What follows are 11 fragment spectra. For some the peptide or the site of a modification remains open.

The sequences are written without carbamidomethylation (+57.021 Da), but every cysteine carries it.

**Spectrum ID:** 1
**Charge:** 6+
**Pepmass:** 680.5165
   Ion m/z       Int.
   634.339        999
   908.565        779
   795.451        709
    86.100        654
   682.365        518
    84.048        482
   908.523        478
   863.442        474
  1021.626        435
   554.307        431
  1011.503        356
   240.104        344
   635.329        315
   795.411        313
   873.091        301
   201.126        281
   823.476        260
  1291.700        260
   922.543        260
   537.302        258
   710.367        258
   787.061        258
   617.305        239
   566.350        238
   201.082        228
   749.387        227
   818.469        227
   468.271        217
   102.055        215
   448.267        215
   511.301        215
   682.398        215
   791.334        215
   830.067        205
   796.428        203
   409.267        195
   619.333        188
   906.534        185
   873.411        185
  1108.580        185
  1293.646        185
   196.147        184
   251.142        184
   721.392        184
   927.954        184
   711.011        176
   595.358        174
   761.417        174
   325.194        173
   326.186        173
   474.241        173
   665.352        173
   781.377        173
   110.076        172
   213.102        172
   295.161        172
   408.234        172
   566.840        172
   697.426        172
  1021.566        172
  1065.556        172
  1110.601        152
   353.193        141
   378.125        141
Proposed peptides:
1. KPCPVQIVLAHEDDHNFELDEEALEQILLQEHIR	about even, 60%
Fragment matches:
102.055	imm E
408.234	y3-NH3
554.307	y4
682.365	y5
710.367	b6
795.451	y6
908.523	y7
1021.626	y8

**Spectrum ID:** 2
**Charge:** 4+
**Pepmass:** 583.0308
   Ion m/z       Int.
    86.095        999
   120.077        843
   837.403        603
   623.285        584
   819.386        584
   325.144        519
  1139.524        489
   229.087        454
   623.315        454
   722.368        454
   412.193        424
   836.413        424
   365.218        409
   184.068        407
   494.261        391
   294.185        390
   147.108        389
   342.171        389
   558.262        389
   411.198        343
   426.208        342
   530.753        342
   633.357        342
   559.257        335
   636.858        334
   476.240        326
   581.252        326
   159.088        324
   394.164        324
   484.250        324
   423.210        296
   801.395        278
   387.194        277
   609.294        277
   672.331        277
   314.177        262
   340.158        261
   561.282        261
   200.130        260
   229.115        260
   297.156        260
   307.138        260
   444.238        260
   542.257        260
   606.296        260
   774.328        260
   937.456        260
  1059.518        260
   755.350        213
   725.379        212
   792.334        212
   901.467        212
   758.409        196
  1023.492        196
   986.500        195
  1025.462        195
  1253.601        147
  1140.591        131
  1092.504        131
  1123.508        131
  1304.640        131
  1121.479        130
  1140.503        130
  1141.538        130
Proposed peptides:
1. NNLSFIETSALDSTNVEEAFK	highly likely, 90%
Fragment matches:
86.095	imm L/I
294.185	y2
314.177	a3
342.171	b3
365.218	y3
411.198	b4-H2O
494.261	y4
558.262	b5-H2O
559.257	b5-NH3
623.315	y5
672.331	b6-NH3
722.368	y6
819.386	y7-NH3
836.413	y7
937.456	y8
1059.518	b10-H2O
1139.524	y10

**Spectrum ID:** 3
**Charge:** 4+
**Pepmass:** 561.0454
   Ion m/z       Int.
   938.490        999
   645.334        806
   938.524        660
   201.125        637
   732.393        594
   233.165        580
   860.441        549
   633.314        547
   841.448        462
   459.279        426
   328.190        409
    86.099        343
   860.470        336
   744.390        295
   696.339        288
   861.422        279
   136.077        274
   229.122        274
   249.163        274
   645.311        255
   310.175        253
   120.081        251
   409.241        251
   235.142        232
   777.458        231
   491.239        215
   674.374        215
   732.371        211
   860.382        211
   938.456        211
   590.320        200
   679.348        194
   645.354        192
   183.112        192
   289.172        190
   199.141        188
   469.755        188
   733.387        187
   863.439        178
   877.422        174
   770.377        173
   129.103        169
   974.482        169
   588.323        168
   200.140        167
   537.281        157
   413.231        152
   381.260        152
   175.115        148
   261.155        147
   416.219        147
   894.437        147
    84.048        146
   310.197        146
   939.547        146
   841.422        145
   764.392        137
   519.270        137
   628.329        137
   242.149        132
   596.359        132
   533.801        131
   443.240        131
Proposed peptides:
1. EVVVYLDDNQKPPVGEGLNR	highly likely, 90%
Fragment matches:
86.099	imm L/I
136.077	imm Y
201.125	a2
229.122	b2
310.175	b3-H2O
328.190	b3
409.241	b4-H2O
469.755	y9++
533.801	y10++
590.320	b5
645.334	y6
744.390	y7
841.448	y8
938.490	y9

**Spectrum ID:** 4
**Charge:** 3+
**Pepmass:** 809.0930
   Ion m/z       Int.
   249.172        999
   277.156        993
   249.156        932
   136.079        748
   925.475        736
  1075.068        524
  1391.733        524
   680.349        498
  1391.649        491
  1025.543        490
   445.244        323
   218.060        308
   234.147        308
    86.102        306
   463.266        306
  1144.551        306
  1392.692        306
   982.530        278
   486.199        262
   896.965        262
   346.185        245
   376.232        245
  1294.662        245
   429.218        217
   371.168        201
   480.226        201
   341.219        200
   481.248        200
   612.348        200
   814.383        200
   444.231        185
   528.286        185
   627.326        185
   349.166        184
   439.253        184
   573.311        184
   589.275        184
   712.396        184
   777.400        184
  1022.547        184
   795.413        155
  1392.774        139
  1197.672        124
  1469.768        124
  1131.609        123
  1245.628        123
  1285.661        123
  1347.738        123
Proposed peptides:
1. YLVSLGCIKPLCDLLTVMDSK	highly likely, 90%
Fragment matches:
136.079	imm Y
234.147	y2
249.156	a2
277.156	b2
349.166	y3
376.232	b3
444.231	internal-LGCI
445.244	b4-H2O
463.266	b4
480.226	y4
680.349	y6
896.965	y15++
925.475	y16++
1025.543	y18++
1075.068	y19++
1131.609	b10
1294.662	y11
1391.733	y12

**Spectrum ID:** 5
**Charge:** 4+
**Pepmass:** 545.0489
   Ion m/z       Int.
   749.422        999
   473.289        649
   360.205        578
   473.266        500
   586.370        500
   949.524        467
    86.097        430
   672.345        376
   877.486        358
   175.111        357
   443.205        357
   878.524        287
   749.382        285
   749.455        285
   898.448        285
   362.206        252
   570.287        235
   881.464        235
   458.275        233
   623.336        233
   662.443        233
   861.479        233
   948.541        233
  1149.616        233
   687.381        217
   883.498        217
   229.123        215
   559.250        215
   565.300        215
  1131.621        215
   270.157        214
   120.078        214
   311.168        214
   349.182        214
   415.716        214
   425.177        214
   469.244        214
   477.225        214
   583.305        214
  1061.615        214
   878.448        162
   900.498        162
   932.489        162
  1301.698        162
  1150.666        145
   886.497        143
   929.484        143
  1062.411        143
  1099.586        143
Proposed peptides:
1. QVTITGSAASISLAQYLINAR	highly likely, 90%
Fragment matches:
86.097	imm L/I
311.168	b3-H2O
360.205	y3
473.289	y4
583.305	b6-NH3
586.370	y5
749.422	y6
877.486	y7
898.448	b10-H2O
948.541	y8
1061.615	y9
1131.621	y10-NH3

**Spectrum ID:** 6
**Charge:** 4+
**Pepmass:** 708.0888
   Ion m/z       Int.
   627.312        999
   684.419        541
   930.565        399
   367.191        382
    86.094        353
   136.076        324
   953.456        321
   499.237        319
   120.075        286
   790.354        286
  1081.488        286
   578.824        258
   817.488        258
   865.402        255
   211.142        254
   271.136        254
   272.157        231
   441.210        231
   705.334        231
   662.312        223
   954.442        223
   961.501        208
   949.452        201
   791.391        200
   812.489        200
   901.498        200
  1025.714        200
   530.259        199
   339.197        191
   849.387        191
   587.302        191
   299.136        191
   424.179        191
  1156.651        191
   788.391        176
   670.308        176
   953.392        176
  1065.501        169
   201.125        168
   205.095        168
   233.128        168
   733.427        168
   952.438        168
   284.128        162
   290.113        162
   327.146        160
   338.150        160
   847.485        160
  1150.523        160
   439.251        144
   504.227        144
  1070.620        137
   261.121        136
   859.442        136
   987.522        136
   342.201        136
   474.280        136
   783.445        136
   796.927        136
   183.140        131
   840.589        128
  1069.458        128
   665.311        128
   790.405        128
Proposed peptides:
1. VGNVEYFGLGNSPGFPLQYYPYYGK	highly likely, 90%
Fragment matches:
86.094	imm L/I
136.076	imm Y
271.136	b3
299.136	internal-NSP
367.191	y3
530.259	y4
627.312	y5
662.312	b6
788.391	y13-NH3++
849.387	b8-NH3
953.456	y7
1081.488	y8

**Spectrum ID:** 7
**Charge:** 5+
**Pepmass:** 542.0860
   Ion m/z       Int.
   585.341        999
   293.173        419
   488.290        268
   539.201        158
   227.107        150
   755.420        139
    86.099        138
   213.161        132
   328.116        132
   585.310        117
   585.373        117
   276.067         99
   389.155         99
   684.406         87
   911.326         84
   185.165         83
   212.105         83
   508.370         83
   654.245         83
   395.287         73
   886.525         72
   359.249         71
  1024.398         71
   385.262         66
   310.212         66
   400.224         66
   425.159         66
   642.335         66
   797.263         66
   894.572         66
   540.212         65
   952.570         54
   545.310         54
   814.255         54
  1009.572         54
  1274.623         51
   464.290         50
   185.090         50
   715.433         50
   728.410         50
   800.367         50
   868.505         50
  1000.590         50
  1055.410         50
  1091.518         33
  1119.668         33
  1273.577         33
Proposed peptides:
1. VLLSICSLLCDPNPDDPLVPEIAR	about even, 60%
Fragment matches:
86.099	imm L/I
185.165	a2
212.105	internal-PN
213.161	b2
276.067	internal-CD
293.173	y5++
310.212	internal-PLV
328.116	internal-PDD
488.290	y4
585.341	y5
684.406	y6
755.420	b7-H2O
868.505	b8-H2O
1009.572	y9

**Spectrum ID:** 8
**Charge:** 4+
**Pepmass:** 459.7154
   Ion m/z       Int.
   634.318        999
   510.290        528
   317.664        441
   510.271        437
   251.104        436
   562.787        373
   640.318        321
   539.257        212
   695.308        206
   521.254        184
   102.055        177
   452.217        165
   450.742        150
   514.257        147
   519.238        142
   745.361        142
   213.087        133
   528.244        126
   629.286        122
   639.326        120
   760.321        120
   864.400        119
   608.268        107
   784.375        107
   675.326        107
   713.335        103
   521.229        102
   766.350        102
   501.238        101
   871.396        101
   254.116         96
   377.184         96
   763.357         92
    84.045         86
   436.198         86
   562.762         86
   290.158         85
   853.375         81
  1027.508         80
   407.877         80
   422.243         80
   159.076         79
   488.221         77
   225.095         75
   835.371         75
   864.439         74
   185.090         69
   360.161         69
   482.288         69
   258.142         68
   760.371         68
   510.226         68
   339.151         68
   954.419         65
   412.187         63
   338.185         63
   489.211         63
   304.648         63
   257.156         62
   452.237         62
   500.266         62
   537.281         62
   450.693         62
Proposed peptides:
1. HSLNSSSASTTEPDFQK	almost certain, 99%
Fragment matches:
84.045	imm E-H2O
102.055	imm E
159.076	internal-SA
185.090	internal-PD-CO
213.087	internal-PD
225.095	b2
258.142	y2-NH3
304.648	b6-H2O++
317.664	y5++
338.185	b3
422.243	y3
436.198	b9++
452.217	b4
521.254	b5-H2O
528.244	b11-H2O++
539.257	b5
608.268	b6-H2O
634.318	y5
695.308	b7-H2O
713.335	b7
745.361	y6-H2O
763.357	y6
766.350	b8-H2O
853.375	b9-H2O
864.400	y7
871.396	b9
954.419	b10-H2O

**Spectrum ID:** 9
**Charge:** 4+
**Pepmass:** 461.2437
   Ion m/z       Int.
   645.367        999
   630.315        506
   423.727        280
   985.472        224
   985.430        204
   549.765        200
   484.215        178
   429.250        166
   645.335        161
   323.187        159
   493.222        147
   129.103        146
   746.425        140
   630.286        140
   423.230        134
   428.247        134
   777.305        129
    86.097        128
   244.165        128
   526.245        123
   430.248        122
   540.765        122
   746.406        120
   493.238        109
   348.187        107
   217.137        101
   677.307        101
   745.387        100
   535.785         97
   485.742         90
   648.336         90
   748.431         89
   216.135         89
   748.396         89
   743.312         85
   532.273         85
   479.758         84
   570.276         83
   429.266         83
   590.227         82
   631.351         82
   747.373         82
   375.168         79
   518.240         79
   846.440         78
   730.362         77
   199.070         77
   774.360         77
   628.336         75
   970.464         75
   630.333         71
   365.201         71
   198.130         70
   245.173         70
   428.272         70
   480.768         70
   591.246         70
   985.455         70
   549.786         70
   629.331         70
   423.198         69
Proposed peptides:
1. GASGTREDPNLVPSISNK	about even, 60%
Fragment matches:
86.097	imm L/I
129.103	y1-H2O
323.187	y6++
348.187	y3
429.266	y8++
484.215	b10-H2O++
493.222	b10++
540.765	b11-H2O++
549.765	b11++
628.336	y6-NH3
645.367	y6
648.336	y12-NH3++
985.430	b10

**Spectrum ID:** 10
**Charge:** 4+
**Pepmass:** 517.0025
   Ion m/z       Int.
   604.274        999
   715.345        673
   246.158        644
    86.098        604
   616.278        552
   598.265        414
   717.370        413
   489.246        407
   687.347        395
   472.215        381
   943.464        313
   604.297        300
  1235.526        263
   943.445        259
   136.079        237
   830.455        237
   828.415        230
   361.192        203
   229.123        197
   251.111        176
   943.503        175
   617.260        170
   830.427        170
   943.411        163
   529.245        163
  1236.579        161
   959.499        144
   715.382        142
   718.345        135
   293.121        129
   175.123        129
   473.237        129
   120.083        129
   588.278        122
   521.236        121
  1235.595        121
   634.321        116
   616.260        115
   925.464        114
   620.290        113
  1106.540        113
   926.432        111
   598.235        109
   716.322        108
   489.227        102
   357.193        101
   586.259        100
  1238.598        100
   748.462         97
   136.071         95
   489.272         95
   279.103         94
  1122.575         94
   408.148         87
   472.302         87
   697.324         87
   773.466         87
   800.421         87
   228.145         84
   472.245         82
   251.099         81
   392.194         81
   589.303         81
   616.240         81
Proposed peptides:
1. RAEDGSVIDYELIDQDAR	almost certain, 99%
Fragment matches:
86.098	imm L/I
228.145	b2
246.158	y2
357.193	b3
472.215	b4
489.246	y4
529.245	b5
586.259	y5-H2O
588.278	a6
598.265	b6-H2O
604.274	y5
616.260	b6
687.347	a7
697.324	b7-H2O
715.345	b7
828.415	b8
830.427	y7
926.432	b9-NH3
943.445	b9

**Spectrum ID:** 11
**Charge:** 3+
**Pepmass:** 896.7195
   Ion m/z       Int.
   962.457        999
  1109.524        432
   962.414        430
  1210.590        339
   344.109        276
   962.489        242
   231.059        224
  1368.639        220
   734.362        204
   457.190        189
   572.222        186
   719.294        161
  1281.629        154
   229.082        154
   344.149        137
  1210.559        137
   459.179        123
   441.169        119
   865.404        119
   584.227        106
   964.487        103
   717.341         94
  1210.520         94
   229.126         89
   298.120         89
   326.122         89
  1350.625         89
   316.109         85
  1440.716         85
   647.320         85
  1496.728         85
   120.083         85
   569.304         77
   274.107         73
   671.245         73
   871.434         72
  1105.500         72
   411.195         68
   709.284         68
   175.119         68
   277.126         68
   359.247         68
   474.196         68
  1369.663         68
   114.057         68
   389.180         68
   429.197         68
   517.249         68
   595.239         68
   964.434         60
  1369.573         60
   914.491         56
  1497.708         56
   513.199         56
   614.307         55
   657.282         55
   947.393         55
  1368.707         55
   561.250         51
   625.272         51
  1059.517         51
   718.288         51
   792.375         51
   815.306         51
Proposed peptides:
1. (ac)-ADDLDFETGDAGASATFPMQCSALR	almost certain, 99%
Fragment matches:
120.083	imm F
175.119	y1
229.082	b2
344.109	b3
429.197	a4
457.190	b4
572.222	b5
717.341	y6-NH3
719.294	b6
734.362	y6
865.404	y7
962.457	y8
1109.524	y9
1210.559	y10
1350.625	y12-H2O
1368.639	y12

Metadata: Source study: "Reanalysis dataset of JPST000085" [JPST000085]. The specimen is from Homo sapiens. Deep single-shot proteome profiling of a human induced pluripotent stem cell line using a two-meter monolithic silica C18 capillary column without prefractionation. There are no experimental groups; runs appear to be repeated analyses of three samples. iPSC (585A1) protein digest analysed without prefractionation on a 2-m monolithic silica C18 capillary column, TripleTOF 5600; searched with ProteinPilot, X!Tandem and Comet against UniProt/Swiss-Prot human, 1% FDR. The digest was prepared with trypsin. The experiment used TripleTOF 5600 as its mass spectrometer.